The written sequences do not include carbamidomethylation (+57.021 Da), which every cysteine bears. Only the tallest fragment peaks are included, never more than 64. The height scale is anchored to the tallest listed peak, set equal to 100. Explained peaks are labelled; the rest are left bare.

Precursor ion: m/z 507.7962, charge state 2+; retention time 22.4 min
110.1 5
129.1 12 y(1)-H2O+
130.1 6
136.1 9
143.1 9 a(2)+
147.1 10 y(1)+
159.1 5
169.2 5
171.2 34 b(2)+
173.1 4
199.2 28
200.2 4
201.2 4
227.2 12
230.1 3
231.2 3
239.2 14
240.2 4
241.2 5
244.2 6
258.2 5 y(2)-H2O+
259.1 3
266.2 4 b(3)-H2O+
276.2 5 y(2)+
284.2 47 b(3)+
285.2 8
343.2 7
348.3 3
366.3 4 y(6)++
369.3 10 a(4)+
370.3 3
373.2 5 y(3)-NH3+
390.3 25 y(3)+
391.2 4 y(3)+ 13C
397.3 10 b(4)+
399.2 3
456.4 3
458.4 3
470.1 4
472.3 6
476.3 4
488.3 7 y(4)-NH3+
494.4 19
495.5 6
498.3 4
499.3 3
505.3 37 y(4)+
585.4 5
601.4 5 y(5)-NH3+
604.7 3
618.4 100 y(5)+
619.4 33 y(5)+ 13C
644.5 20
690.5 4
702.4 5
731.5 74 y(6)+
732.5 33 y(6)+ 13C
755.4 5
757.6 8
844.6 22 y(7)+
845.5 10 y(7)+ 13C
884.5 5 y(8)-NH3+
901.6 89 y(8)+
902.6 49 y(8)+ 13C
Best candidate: IGLIIDNEK, 99%
Modifications: none; Chemical formula: C45H79N11O15; Monoisotopic mass: 1013.5757 Da; Precursor error: +2.1 ppm; Matched intensity: 72%; Cleavages seen: 8 of 8; Protein match: Regulatory protein ArsR (Nmar_1628, A9A646); Protein positions: 419-427; Organism: Nitrosopumilus maritimus; Measured neutral mass: 1013.578 Da; Order not shown by the fragments: none

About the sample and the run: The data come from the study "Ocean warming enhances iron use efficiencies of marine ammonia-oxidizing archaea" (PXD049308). Sample organism: Nitrosopumilus maritimus SCM1. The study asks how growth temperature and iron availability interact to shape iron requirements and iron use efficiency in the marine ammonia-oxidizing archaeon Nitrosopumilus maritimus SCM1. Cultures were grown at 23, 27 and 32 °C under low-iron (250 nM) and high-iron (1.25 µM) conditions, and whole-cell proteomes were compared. Sample details: strain: SCM1; material: whole cells; medium: trace metal clean medium with 1 mM ammonia. For digestion, trypsin was used. Instrument = Orbitrap Fusion. Fragment tolerance: 0.5 m/z.